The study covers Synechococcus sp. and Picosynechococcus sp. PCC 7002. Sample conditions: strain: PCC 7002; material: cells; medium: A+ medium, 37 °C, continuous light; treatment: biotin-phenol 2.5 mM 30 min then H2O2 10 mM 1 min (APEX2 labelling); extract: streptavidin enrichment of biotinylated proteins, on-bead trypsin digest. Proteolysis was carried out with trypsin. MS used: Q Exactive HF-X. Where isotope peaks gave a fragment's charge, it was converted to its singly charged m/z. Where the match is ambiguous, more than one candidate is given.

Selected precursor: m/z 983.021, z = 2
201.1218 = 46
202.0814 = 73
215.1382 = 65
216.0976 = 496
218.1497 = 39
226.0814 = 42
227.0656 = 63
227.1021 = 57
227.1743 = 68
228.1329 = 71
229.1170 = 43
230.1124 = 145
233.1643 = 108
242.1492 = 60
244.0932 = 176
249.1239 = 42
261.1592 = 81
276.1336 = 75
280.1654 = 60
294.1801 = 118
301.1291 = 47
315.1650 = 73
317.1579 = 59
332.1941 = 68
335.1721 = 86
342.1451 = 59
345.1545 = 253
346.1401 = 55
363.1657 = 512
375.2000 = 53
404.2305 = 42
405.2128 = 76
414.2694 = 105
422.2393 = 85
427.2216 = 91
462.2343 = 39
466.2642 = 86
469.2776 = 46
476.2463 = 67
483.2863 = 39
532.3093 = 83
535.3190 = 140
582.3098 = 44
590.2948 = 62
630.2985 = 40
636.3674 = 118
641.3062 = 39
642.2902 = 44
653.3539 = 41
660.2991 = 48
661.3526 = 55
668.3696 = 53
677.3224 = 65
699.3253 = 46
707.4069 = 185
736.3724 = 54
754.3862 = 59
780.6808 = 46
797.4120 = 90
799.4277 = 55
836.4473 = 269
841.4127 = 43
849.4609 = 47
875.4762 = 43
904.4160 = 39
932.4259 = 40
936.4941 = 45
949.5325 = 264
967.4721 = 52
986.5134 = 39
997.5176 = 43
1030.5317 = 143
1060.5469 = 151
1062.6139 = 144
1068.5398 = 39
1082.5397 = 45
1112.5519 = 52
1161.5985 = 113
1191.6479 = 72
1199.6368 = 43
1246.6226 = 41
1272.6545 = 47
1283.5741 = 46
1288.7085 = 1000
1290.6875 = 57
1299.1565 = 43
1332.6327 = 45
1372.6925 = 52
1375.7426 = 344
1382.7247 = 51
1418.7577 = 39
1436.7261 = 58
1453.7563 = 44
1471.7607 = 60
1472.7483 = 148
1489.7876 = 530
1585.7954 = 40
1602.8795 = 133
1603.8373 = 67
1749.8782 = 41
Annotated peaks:
ion	m/z
y2	294.18
y3	422.24
y4	535.32
y5	636.37
y6	707.41
y7	836.45
y8	949.53
y9	1062.61
y10	1191.65
y11	1288.71
y12	1375.74
y13	1489.79
y14	1602.88
y15++	875.48
b2	216.10
b3	363.17
b4	476.25
b5	590.29
b6	677.32
y3-H2O	404.23
y3-NH3	405.21
y8-H2O++	466.26
y13-H2O	1471.76
y13-NH3	1472.75
b3-H2O	345.15
b3-NH3	346.14
b6-NH3	660.30
b10-NH3	1112.55
a3	335.17
internal-NS	202.08
internal-TL	215.14
internal-PE	227.10
internal-LL	227.17
internal-LN	228.13
internal-FL-CO	233.16
internal-LQ	242.15
internal-TF	249.12
internal-FL	261.16
internal-QF	276.13
internal-LNS	315.17
internal-FLN	375.20
internal-FLNS	462.23
internal-PELLE	582.31
Matches:
#1 NTFLNSPELLEATLQFK | 99%
Modifications: none; Chemical formula: C90H141N21O28; Matched intensity: 66%; Protein: Methylenetetrahydrofolate--tRNA-(uracil-5-)-methyltransferase TrmFO (trmFO, B1XK17); Residues whose order the peaks leave open: N1-T2, F16-K17